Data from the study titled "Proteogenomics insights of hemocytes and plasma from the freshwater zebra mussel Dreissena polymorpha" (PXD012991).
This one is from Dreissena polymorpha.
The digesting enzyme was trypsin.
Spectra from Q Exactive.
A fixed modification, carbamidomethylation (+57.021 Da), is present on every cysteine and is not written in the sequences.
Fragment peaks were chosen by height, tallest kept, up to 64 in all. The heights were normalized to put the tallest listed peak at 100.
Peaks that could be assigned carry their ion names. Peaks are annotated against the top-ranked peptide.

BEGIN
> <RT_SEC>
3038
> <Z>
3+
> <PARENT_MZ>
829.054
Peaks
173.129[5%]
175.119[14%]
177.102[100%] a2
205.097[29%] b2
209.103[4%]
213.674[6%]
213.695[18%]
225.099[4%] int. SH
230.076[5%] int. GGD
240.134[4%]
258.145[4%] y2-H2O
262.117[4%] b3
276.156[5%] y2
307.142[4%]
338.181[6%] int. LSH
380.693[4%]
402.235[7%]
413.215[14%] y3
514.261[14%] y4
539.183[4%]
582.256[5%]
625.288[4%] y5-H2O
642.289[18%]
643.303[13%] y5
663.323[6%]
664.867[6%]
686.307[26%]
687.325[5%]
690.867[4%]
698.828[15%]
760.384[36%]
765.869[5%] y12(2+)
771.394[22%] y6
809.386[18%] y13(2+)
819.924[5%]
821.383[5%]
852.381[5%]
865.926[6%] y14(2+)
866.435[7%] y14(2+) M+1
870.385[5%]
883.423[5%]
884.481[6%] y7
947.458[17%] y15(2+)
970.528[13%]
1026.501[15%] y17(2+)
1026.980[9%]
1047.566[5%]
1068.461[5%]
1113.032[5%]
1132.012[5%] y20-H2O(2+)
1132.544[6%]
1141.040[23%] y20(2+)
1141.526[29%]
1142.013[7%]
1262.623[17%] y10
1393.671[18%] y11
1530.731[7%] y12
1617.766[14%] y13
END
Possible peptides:
#1 GFGGDSAYLSHMNTYIKETHEK - almost certain
Mods: none; Formula: C109H161N29O36S; Calculated mass: 2484.1380 Da; Explained intensity: 56%; Protein: Ras GTPase-activating-like protein IQGAP1 (DPMN_106592, A0A9D4K591); Protein's organism: Dreissena polymorpha; Observed mass: 2484.140 Da; Stretches of unproven order: G1-F2, G4-D5, S6-A7, N13-Y15, E21-K22